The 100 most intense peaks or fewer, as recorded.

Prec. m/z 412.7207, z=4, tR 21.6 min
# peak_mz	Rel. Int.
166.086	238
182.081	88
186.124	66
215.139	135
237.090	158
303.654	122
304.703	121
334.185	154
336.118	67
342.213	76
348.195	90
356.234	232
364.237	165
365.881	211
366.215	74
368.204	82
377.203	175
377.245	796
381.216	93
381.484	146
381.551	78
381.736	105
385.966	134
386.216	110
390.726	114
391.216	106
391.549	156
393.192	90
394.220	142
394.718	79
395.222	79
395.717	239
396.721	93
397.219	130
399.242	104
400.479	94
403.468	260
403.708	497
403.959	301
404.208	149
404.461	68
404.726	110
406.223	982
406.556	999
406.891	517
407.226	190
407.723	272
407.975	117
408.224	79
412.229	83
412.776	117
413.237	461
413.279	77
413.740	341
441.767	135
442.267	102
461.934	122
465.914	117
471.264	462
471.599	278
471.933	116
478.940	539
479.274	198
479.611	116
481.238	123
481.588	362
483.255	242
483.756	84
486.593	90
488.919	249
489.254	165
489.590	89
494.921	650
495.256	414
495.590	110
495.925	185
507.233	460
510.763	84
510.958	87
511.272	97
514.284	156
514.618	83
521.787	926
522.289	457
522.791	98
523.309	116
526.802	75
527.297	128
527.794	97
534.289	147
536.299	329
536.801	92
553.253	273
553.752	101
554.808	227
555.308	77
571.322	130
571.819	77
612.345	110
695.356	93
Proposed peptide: KFAPIREAEVNRAM[+15.9949]
Match confidence: 0.60
Measured neutral mass: 1646.854 Da
Interpreted peaks:
| m/z | ion |
|---|---|
| 521.79 | b9++ |
| 471.26 | b12+++ |
| 507.23 | y4 |
| 522.29 | b9++ M+1 |
| 471.60 | b12+++ M+1 |
| 237.09 | y2 |
| 571.32 | b10++ |
| 303.65 | y5++ |
| 471.93 | b12+++ M+2 |
| 522.79 | b9++ M+2 |
| 381.22 | b10+++ |
| 396.72 | prec-CH4SO++++ |
| 348.20 | b9+++ |
| 393.19 | y3 |
| 381.55 | b10+++ M+1 |
| 571.82 | b10++ M+1 |

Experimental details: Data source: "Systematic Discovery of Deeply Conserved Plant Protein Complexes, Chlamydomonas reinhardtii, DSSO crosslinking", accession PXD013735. This sample is of Chlamydomonas reinhardtii origin. The sample: run type: fraction series; strain: UTEX 90; material: whole-cell native extract; treatment: DSSO crosslinking (0.5 mM, 1 hour); extract: size exclusion chromatography fraction of native extract; fraction: SEC fraction 19. The sample was digested using chymotrypsin. The spectra come from Orbitrap Fusion Lumos, and fragmentation was by CID.